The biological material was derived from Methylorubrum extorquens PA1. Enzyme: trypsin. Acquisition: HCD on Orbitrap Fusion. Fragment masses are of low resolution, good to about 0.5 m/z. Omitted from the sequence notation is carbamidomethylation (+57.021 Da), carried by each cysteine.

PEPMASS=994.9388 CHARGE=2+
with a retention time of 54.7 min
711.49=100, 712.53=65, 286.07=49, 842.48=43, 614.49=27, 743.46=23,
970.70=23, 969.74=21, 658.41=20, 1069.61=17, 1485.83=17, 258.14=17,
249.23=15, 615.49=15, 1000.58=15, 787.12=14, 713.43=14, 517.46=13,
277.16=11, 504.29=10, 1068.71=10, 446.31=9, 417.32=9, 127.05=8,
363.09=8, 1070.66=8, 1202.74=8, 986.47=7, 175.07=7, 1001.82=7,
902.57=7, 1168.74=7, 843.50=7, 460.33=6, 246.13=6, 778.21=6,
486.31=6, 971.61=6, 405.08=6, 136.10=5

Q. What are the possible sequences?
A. VWMSPADSDGTPSPDAEAR
Estimated confidence: 0.99
Other candidates: -

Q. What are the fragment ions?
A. y1 = 175.07, y2 = 246.13, y4 = 446.31, y6 = 658.41, y8 = 842.48, y10 = 1000.58, y12 = 1202.74, y15 = 1485.83, y15++ = 743.46, y16++ = 787.12, b2 = 286.07, b3 = 417.32, b4 = 504.29, b4-H2O = 486.31, a2 = 258.14, y8 isotope = 843.50